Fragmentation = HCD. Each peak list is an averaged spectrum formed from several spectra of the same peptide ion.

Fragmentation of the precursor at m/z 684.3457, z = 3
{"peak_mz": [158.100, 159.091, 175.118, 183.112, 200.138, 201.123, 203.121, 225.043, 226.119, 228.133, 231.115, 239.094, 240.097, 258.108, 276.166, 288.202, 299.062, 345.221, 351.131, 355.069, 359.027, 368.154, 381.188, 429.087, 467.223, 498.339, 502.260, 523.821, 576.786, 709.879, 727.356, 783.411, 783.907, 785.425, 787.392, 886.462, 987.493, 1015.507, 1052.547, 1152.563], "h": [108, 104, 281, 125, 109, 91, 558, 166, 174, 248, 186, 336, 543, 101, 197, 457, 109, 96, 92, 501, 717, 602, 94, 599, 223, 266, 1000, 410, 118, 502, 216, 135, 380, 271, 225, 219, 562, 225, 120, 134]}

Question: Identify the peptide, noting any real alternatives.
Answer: EQQVIAVMHEVGLDPETR, probability 0.99

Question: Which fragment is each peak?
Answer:
* 175.118 = y1
* 276.166 = y2
* 502.260 = y4
* 787.392 = y7
* 886.462 = y8
* 1015.507 = y9
* 1152.563 = y10
* 576.786 = y10 2+
* 727.356 = y13 2+
* 783.907 = y14 2+
* 258.108 = b2
* 240.097 = b2-H2O
* 368.154 = b3-H2O
* 467.223 = b4-H2O